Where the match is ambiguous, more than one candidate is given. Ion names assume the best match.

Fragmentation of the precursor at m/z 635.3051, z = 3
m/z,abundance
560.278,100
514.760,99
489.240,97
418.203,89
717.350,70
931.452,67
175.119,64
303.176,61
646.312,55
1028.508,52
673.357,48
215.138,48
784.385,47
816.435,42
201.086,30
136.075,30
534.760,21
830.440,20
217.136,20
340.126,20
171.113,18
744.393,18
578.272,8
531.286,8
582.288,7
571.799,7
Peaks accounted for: y(1) +R = 175.119, y(2) +Q = 303.176, y(3) +D = 418.203, y(4) +L = 531.286, y(5) +D = 646.312, y(6) +A = 717.350, y(7) +L = 830.440, b(6) = 582.288, immonium Y = 136.075
Top hit: LANDPAYAEELADLDQR (99%)
Modified residues: none | Calculated monoisotopic mass: 1902.8959 Da | Mass error: -1.3 ppm | Share of listed intensity explained: 35% | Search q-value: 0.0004 | Source protein: GTPase Obg (obg, Q88Q08) | Protein positions: 339-355 | Species: Pseudomonas putida | Precursor neutral mass: 1902.893 Da

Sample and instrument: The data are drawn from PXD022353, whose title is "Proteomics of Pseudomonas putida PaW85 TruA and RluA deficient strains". The sample originates from Pseudomonas putida KT2440. Experimental condition: strain: PaW85 (KT2440 isogenic); material: whole cells; genotype: truA deletion; medium: M9 glucose + casamino acids; time: mid-log phase. The protease used was trypsin. Spectra were acquired on LTQ Orbitrap XL.